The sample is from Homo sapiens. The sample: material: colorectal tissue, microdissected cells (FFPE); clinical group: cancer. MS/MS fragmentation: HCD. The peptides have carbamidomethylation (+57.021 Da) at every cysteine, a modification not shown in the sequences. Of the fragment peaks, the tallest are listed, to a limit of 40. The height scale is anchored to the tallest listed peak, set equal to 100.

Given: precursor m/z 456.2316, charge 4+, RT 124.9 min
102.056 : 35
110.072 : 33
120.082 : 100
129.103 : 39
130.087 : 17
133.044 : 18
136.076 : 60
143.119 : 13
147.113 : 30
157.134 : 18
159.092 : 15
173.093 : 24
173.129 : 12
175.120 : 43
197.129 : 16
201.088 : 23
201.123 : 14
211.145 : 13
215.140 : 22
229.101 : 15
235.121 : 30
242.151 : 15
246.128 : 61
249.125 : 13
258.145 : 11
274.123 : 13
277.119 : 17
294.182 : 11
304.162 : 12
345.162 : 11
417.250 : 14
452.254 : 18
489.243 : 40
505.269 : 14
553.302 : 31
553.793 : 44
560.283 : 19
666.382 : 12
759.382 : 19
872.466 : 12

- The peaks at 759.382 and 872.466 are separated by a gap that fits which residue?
  It works out to 113.084, which fits leucine or isoleucine (L/I) (residue mass 113.084).

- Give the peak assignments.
  147.113 (y1 +K) | 759.382 (y6) | 872.466 (y7 +I) | 505.269 (y8^2 +H) | 553.793 (y9^2 +P) | 274.123 (b2 +CL) | 345.162 (b3 +A) | 129.103 (y1-H2O) | 130.087 (y1-NH3) | 258.145 (y2-NH3) | 133.044 (a1) | 246.128 (a2) | 102.056 (imm E) | 110.072 (imm H) | 120.082 (imm F)

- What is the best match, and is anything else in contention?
  CLAEELPHIHAFEQK, confident, 99%

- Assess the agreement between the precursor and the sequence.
  Computed m/z 456.2293, giving +5.1 ppm error.

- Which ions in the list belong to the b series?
  b2 and b3.

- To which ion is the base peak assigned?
  The peak at m/z 120.082 comes from imm F, that is, the immonium ion of phenylalanine.

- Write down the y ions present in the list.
  y1, y6, y7, y8 and y9.